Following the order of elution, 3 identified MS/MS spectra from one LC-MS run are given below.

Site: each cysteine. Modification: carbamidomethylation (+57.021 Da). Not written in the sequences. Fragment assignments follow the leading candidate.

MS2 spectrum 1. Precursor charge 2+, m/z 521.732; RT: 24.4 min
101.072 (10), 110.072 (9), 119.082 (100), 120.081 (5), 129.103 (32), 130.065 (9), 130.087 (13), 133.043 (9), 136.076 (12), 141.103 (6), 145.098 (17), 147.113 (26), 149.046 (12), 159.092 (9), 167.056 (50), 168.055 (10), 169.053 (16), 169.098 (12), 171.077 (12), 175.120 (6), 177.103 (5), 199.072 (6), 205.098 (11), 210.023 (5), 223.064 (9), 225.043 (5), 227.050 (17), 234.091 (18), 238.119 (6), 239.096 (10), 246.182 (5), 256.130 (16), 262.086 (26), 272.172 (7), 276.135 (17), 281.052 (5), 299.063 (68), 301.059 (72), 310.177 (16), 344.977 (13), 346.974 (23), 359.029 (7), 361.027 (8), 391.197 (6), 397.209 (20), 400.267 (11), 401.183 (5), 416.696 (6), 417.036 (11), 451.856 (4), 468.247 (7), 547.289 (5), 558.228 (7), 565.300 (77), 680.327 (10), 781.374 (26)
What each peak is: 147.113 y1+, 310.177 y2+, 397.209 y3+, 468.247 y4+, 565.300 y5+, 680.327 y6+, 781.374 y7+, 262.086 b2+, 129.103 y1-H2O+, 130.087 y1-NH3+, 547.289 y5-H2O+, 234.091 a2+, 238.119 int(PAS-H2O), 256.130 int(PAS), 133.043 imm(C(cam)), 136.076 imm(Y)
First choice: TCTDPASYK - 99%
Bond coverage: 7 of 8
Residues whose order the peaks leave open: T1-C2

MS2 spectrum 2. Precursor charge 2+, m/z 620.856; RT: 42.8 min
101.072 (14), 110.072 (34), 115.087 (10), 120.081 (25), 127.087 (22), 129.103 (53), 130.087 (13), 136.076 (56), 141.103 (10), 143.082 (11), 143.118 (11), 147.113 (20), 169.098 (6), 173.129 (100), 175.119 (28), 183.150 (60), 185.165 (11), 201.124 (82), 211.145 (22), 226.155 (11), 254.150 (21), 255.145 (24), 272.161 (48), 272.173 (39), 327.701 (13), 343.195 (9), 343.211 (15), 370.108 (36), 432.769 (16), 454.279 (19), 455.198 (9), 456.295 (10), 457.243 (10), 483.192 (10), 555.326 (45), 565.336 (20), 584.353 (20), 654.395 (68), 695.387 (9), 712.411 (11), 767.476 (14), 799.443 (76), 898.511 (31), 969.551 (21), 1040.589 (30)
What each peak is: 175.119 y1+, 272.173 y2+, 343.211 y3+, 456.295 y4+, 584.353 y5+, 712.411 y6+, 799.443 y7+, 1040.589 y10+, 201.124 b2+, 272.161 b3+, 343.195 b4+, 898.511 b9+, 969.551 b10+, 255.145 y2-NH3+, 695.387 y6-NH3+, 254.150 b3-H2O+, 173.129 a2+, 115.087 int(AA-CO), 141.103 int(AP-CO), 143.082 int(AA), 169.098 int(AP), 457.243 int(SQQL), 101.072 imm(Q)
First choice: SLAAVSQQLAPR - 99%
Bond coverage: 10 of 11
Residues whose order the peaks leave open: S1-L2

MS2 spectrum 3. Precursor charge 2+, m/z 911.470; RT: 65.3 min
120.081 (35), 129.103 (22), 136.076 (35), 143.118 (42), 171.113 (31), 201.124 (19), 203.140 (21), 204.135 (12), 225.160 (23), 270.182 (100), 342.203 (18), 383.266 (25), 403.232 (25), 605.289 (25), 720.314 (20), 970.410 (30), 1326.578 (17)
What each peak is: 204.135 y2+, 403.232 y4+, 605.289 y6+, 720.314 y7+, 970.410 y9+, 1326.578 y12+, 171.113 b2+, 270.182 b3+, 383.266 b4+, 129.103 y1-H2O+, 143.118 a2+, 342.203 int(LLD), 136.076 imm(Y)
First choice: GLVLLDLQSYDSDAQGK - 99%
Bond coverage: 9 of 16
Residues whose order the peaks leave open: G1-L2, D6-Q8, S9-Y10, S12-D13, A14-Q15, G16-K17

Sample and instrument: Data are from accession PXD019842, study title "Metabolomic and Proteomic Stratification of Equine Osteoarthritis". The sample is from Equus caballus. Conditions of this sample: material: synovial fluid; extract: ProteoMiner depleted. Digestion: trypsin. These spectra were measured on Q Exactive.